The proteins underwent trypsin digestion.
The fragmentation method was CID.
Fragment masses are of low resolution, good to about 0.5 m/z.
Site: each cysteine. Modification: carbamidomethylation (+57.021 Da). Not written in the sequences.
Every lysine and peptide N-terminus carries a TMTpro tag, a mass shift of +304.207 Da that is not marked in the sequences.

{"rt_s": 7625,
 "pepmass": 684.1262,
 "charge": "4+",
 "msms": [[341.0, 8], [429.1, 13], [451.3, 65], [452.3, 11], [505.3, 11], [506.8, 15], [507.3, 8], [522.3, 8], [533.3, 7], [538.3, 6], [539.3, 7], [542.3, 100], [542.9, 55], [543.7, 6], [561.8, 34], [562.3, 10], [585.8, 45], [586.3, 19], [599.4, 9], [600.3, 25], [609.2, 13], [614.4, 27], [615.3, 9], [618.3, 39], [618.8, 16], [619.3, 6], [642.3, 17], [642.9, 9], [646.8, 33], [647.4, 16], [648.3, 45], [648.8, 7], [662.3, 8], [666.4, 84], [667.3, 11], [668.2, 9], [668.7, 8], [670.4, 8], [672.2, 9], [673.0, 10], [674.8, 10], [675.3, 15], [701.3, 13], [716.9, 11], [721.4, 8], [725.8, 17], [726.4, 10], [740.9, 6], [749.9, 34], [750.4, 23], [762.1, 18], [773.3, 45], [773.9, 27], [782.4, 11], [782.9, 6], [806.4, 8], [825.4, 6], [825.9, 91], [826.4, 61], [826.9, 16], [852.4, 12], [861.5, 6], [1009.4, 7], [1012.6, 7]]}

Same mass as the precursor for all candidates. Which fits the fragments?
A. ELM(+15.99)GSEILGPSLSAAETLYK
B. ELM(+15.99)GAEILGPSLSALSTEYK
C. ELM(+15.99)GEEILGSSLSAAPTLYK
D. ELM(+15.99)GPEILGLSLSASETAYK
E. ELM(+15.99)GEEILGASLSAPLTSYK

E
Number of matched b and y ions: 2 for A, 3 for B, 6 for C, 2 for D and 12 for E.

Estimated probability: 0.99
Peaks accounted for: 451.3 y1 | 452.3 y1 isotope | 506.8 y6++ | 542.3 y7++ | 585.8 y8++ | 614.4 y2 | 615.3 y2 isotope | 666.4 a3 | 701.3 y3 | 721.4 y11++ | 725.8 b11++ | 749.9 y12++ | 782.4 b12++ | 806.4 y13++ | 825.9 b13++ | 861.5 b14++ | 1009.4 b6 | 1012.6 y6